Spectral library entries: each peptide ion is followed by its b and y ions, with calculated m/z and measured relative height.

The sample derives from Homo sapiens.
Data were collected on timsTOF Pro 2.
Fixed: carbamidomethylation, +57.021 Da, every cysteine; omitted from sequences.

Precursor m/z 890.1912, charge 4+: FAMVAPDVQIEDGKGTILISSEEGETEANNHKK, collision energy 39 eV
219.113[20%] b2, 350.153[100%] b3
412.267[20%] y3, 449.222[25%] b4
520.259[49%] b5, 535.765[34%] y9²⁺
564.276[24%] y10²⁺, 711.390[47%] y6
732.339[22%] b7, 736.834[41%] y13²⁺
751.371[44%] b14²⁺, 780.350[8%] y14²⁺
831.407[48%] b8, 840.432[35%] y7
893.434[34%] y16²⁺, 941.480[37%] y8
943.490[73%] b18²⁺, 959.466[49%] b9
1000.500[52%] y18²⁺, 1029.011[47%] y19²⁺
1070.522[60%] y9, 1087.064[20%] b21²⁺
1121.569[20%] y21²⁺, 1127.544[9%] y10
1243.604[20%] y23²⁺, 1244.617[36%] b24²⁺
1256.587[24%] y11, 1300.146[55%] y24²⁺
1364.175[35%] y25²⁺, 1385.629[30%] y12
1472.661[26%] y13, 1501.736[9%] b14
1559.693[9%] y14, 1672.777[31%] y15

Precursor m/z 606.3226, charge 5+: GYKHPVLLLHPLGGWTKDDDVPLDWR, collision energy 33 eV
343.685[40%] y5²⁺, 361.198[100%] y2
476.225[40%] y3, 486.246[40%] b4
511.313[31%] b9²⁺, 579.843[8%] b10²⁺
589.309[14%] y4, 628.369[15%] b11²⁺
682.367[26%] b6, 686.362[74%] y5
785.430[24%] y6, 801.881[44%] y13²⁺
900.457[15%] y7, 908.535[6%] b8
1015.484[30%] y8, 1021.619[28%] b9
1130.511[13%] y9, 1158.678[6%] b10

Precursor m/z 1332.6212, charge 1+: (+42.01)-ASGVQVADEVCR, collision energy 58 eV
434.218[94%] y3, 485.235[33%] b5
563.261[100%] y4, 584.304[39%] b6
848.393[39%] y7, 899.411[31%] b9

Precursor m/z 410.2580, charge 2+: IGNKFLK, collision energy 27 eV
260.197[50%] y2, 407.265[100%] y3
413.251[11%] b4, 535.360[27%] y4
560.319[54%] b5, 649.403[99%] y5
673.403[19%] b6, 706.425[73%] y6

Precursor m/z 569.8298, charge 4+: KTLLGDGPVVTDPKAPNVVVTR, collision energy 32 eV
456.318[76%] b4, 540.830[76%] y10²⁺
573.372[38%] y5, 881.509[76%] b9
1080.652[100%] y10

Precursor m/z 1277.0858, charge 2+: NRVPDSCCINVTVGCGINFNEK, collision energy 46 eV
537.267[100%] y4, 582.299[42%] b5
651.310[67%] y5, 1102.477[48%] b9
1515.704[14%] b13

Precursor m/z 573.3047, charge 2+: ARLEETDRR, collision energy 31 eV
331.220[12%] y2, 470.272[12%] b4
599.315[100%] b5, 700.362[14%] b6
815.389[20%] b7, 918.464[62%] y7
971.490[14%] b8

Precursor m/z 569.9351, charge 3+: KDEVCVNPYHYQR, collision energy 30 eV
302.154[58%] y4²⁺, 432.212[84%] y6²⁺
466.241[76%] y3, 472.240[100%] b4
603.300[46%] y4, 618.783[49%] y9²⁺
632.271[42%] b5, 731.339[90%] b6
766.363[27%] y5, 845.382[28%] b7
863.416[29%] y6, 977.459[11%] y7

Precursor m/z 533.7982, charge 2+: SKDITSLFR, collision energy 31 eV
322.187[100%] y2, 331.161[59%] b3
444.245[24%] b4, 522.303[44%] y4
545.293[23%] b5, 623.351[19%] y5
632.325[20%] b6, 736.435[48%] y6
851.462[24%] y7